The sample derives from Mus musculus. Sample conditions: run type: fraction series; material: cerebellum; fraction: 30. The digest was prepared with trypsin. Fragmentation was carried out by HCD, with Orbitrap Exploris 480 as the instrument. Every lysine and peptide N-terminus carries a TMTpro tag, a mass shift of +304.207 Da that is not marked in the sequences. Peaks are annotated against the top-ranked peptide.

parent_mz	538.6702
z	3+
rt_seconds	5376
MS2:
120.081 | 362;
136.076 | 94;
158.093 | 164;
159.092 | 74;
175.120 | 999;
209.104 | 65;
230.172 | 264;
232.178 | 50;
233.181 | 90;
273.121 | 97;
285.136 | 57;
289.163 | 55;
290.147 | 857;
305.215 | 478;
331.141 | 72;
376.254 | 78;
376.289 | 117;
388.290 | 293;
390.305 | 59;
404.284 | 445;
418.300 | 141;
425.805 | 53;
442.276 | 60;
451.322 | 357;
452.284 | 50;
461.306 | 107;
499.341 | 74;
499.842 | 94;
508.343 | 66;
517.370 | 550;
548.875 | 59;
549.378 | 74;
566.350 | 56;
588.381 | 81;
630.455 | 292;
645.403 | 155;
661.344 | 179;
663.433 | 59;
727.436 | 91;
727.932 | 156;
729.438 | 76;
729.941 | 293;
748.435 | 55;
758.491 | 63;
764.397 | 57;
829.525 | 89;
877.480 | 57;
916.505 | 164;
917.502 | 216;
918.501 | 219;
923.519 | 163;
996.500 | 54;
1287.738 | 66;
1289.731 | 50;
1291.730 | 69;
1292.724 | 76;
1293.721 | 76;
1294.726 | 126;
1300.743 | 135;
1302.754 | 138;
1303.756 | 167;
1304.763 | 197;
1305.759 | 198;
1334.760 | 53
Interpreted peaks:
175.12 → y1
290.15 → y2
764.40 → y6
877.48 → y7
425.81 → b2^2
499.34 → b3^2
548.88 → b4^2
158.09 → y1-NH3
273.12 → y2-NH3
120.08 → imm(F)
305.22 → intact tag
549.38 → b4^2 13C
Call: KLFVLDDR - 99%
Elemental formula: C62[13C]14H126N14[15N]4O19
Calculated mass: 1612.9798 Da
Precursor mass error: +5.6 ppm
Backbone bonds with an ion: 6 of 7
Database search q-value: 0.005